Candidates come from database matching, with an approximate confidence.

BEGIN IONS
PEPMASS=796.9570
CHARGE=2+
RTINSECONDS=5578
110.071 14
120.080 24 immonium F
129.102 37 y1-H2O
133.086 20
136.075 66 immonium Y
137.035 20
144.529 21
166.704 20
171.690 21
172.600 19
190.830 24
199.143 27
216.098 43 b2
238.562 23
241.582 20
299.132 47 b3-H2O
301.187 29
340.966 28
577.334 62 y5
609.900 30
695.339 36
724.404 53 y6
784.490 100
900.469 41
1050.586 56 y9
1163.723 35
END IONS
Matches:
* SQTLINVIFPVYAK: 0.90
Calculated mass: 1591.8974 Da
Precursor error: +1.3 ppm
Explained intensity: 42%
Backbone bonds with an ion: 4 of 13
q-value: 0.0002
Measured neutral mass: 1591.899 Da

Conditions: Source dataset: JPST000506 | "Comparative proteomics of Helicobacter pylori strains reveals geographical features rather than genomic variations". The enzyme used for digestion was trypsin.